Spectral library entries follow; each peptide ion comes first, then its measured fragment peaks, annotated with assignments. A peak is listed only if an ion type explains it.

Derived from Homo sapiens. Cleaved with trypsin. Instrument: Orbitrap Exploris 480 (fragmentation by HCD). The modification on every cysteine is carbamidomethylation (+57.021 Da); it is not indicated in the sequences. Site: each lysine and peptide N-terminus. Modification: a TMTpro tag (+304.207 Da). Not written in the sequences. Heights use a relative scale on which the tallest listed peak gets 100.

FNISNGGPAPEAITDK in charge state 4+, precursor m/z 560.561
<pre>
m/z: 120.081 | I: 69 = imm F
m/z: 141.102 | I: 9 = internal PA-CO
m/z: 169.097 | I: 9 = internal PA
m/z: 172.072 | I: 8 = internal NG
m/z: 189.087 | I: 6 = internal TD-CO
m/z: 199.108 | I: 20 = internal PE-CO
m/z: 212.103 | I: 8 = internal GGP
m/z: 217.082 | I: 8 = internal TD
m/z: 226.118 | I: 5 = internal GPA
m/z: 227.102 | I: 60 = internal PE
m/z: 298.139 | I: 53 = internal APE
m/z: 305.214 | I: 27 = tag ion
m/z: 395.192 | I: 7 = internal PAPE
m/z: 411.223 | I: 6 = internal PEAI
m/z: 451.320 | I: 81 = y1+
m/z: 452.280 | I: 33 = b1+
m/z: 538.330 | I: 9 = a2+
m/z: 566.319 | I: 100 = b2+
m/z: 651.415 | I: 14 = a3+
m/z: 667.394 | I: 73 = y3+
m/z: 679.409 | I: 38 = b3+
m/z: 748.431 | I: 9 = b4-H2O+
m/z: 766.441 | I: 13 = b4+
m/z: 780.479 | I: 10 = y4+
m/z: 851.515 | I: 8 = y5+
m/z: 937.506 | I: 6 = b6+
m/z: 977.501 | I: 12 = b7-NH3+
m/z: 994.527 | I: 25 = b7+
m/z: 1077.610 | I: 6 = y7+
m/z: 1145.591 | I: 5 = b9-NH3+
m/z: 1162.617 | I: 9 = b9+
</pre>
Confidence: 0.99

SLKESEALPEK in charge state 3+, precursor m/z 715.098
<pre>
m/z: 305.214 | I: 44 = tag ion
m/z: 392.246 | I: 17 = b1+
m/z: 451.320 | I: 88 = y1+
m/z: 580.363 | I: 10 = y2+
m/z: 641.879 | I: 34 = b6++
m/z: 677.416 | I: 100 = y3+
m/z: 733.938 | I: 17 = b8++
m/z: 790.500 | I: 13 = y4+
m/z: 1282.750 | I: 16 = b6+
m/z: 1353.786 | I: 11 = b7+
</pre>
Confidence: 0.99

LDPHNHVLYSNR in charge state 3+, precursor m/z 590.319
<pre>
m/z: 110.071 | I: 80 = imm H
m/z: 112.087 | I: 6 = imm R-NH3
m/z: 136.076 | I: 6 = imm Y
m/z: 158.092 | I: 9 = y1-NH3+
m/z: 175.119 | I: 42 = y1+
m/z: 207.124 | I: 13 = internal PH-CO
m/z: 209.140 | I: 8 = internal HV-CO
m/z: 224.114 | I: 7 = internal HN-CO
m/z: 235.119 | I: 48 = internal PH
m/z: 237.134 | I: 5 = internal HV
m/z: 252.109 | I: 24 = internal HN
m/z: 272.135 | I: 6 = y2-NH3+
m/z: 305.214 | I: 23 = tag ion
m/z: 349.162 | I: 12 = internal PHN
m/z: 351.177 | I: 8 = internal NHV
m/z: 359.168 | I: 6 = y3-NH3+
m/z: 376.194 | I: 6 = y3+
m/z: 390.303 | I: 9 = a1+
m/z: 418.298 | I: 12 = b1+
m/z: 441.243 | I: 5 = b5++
m/z: 464.260 | I: 4 = internal NHVL
m/z: 486.221 | I: 6 = internal PHNH
m/z: 505.330 | I: 8 = a2+
m/z: 533.325 | I: 100 = b2+
m/z: 539.257 | I: 16 = y4+
m/z: 570.287 | I: 6 = y9++
m/z: 618.814 | I: 5 = y10++
m/z: 630.378 | I: 12 = b3+
m/z: 652.341 | I: 46 = y5+
m/z: 751.410 | I: 34 = y6+
m/z: 888.468 | I: 33 = y7+
m/z: 985.484 | I: 7 = y8-NH3+
m/z: 1002.511 | I: 29 = y8+
m/z: 1236.622 | I: 5 = y10+
</pre>
Confidence: 0.99

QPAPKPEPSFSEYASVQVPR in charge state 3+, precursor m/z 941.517
<pre>
m/z: 136.076 | I: 4 = imm Y
m/z: 169.097 | I: 4 = internal PA
m/z: 175.119 | I: 6 = y1+
m/z: 227.102 | I: 3 = internal PE
m/z: 255.145 | I: 12 = y2-NH3+
m/z: 272.172 | I: 18 = y2+
m/z: 305.214 | I: 30 = tag ion
m/z: 371.240 | I: 5 = y3+
m/z: 405.278 | I: 28 = a1+
m/z: 433.273 | I: 100 = b1+
m/z: 499.299 | I: 5 = y4+
m/z: 502.367 | I: 7 = internal PK-CO
m/z: 530.326 | I: 6 = b2+
m/z: 530.362 | I: 15 = internal PK
m/z: 565.862 | I: 17 = b5++
m/z: 573.368 | I: 10 = a3+
m/z: 598.363 | I: 3 = y5+
m/z: 601.363 | I: 28 = b3+
m/z: 678.910 | I: 9 = b7++
m/z: 679.412 | I: 9 = b7++ M+1
m/z: 685.399 | I: 7 = y6+
m/z: 698.452 | I: 21 = internal PAPK
m/z: 756.454 | I: 11 = internal PKPE
m/z: 919.499 | I: 14 = y8+
m/z: 924.549 | I: 6 = internal PAPKPE
m/z: 1048.541 | I: 4 = y9+
m/z: 1111.593 | I: 11 = y17++
m/z: 1135.575 | I: 10 = y10+
m/z: 1195.643 | I: 4 = y19++
m/z: 1282.641 | I: 6 = y11+
m/z: 1283.646 | I: 7 = y11+ M+1
m/z: 1369.674 | I: 4 = y12+
m/z: 1370.676 | I: 4 = y12+ M+1
m/z: 1466.728 | I: 34 = y13+
m/z: 1467.730 | I: 49 = y13+ M+1
m/z: 1692.823 | I: 35 = y15+
m/z: 1693.826 | I: 66 = y15+ M+1
</pre>
Confidence: 0.99

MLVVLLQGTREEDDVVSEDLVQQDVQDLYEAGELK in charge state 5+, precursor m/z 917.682
<pre>
m/z: 136.076 | I: 40 = imm Y
m/z: 187.072 | I: 8 = internal GE
m/z: 187.108 | I: 6 = internal VS
m/z: 217.082 | I: 8 = internal SE
m/z: 228.134 | I: 11 = internal VQ
m/z: 229.119 | I: 5 = internal DL
m/z: 243.134 | I: 5 = internal EL
m/z: 244.093 | I: 13 = internal QD
m/z: 257.125 | I: 6 = internal QQ
m/z: 258.109 | I: 10 = internal EAG
m/z: 293.114 | I: 8 = internal YE
m/z: 305.215 | I: 15 = tag ion
m/z: 332.109 | I: 17 = internal SED
m/z: 343.162 | I: 6 = internal QDV
m/z: 431.178 | I: 6 = internal VSED
m/z: 436.255 | I: 9 = b1+
m/z: 451.320 | I: 100 = y1+
m/z: 471.220 | I: 6 = internal VQQD
m/z: 549.340 | I: 7 = b2+
m/z: 564.404 | I: 52 = y2+
m/z: 648.408 | I: 9 = b3+
m/z: 693.446 | I: 10 = y3+
m/z: 747.475 | I: 16 = b4+
m/z: 750.469 | I: 36 = y4+
m/z: 821.502 | I: 15 = y5+
m/z: 837.484 | I: 7 = b12++
m/z: 860.559 | I: 10 = b5+
m/z: 894.995 | I: 16 = b13++
m/z: 950.549 | I: 10 = y6+
m/z: 952.510 | I: 68 = b14++
m/z: 1002.044 | I: 58 = b15++
m/z: 1051.579 | I: 33 = b16++
m/z: 1113.613 | I: 5 = y7+
m/z: 1217.129 | I: 40 = b19++
m/z: 1273.672 | I: 11 = b20++
m/z: 1323.207 | I: 5 = b21++
</pre>
Confidence: 0.99